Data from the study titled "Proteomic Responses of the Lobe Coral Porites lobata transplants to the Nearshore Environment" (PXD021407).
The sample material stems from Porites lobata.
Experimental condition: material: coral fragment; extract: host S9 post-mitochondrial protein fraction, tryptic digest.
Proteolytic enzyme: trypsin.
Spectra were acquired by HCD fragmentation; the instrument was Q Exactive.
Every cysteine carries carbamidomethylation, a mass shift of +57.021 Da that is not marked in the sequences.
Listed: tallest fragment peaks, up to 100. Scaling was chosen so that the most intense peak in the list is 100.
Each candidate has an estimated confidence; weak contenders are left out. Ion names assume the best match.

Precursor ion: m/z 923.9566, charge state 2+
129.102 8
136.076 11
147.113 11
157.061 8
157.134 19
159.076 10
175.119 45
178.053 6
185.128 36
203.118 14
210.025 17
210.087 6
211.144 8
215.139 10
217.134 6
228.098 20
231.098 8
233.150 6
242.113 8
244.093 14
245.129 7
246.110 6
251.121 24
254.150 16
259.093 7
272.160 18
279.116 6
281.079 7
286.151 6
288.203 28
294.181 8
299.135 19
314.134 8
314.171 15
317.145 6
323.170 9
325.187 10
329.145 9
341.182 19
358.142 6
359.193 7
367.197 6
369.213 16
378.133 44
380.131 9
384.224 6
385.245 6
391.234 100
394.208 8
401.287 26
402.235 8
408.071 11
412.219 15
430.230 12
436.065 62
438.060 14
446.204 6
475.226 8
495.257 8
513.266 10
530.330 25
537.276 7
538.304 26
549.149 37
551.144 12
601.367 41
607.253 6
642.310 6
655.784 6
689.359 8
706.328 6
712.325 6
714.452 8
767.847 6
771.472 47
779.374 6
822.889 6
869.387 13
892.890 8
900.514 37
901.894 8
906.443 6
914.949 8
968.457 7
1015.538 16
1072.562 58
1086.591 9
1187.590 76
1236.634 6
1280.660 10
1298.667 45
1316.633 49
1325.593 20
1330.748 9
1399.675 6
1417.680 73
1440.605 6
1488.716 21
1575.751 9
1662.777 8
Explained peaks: a2 (157.134), int AS (159.076), y1 (175.119), b2 (185.128), int ASS-H2O (228.098), int TE (231.098), int ASS (246.110), b3-H2O (254.150), b3 (272.160), y2 (288.203), int LAE (314.171), int ASSA (317.145), b4-H2O (341.182), b4 (359.193), y3 (401.287), a5 (402.235), b5-H2O (412.219), b5 (430.230), b6-H2O (513.266), y4 (530.330), y5 (601.367), b7-H2O (642.310), y6 (714.452), y7 (771.472), y15-H2O++ (779.374), y16-H2O++ (822.889), y8 (900.514), precursor-H2O++ (914.949), y9 (1015.538), y10 (1072.562), y11 (1187.590), y12 (1316.633), y13-H2O (1399.675), y13 (1417.680), y14 (1488.716), y15 (1575.751), y16 (1662.777)
Peptide matches:
1. LASSATEDGDEGLAEILR [near certain, 99%]
Modifications: none | Molecular formula: C76H127N21O32 | Theoretical neutral mass: 1845.8956 Da | Error: +1.6 ppm | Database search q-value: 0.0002 | Order not shown by the fragments: L1-A2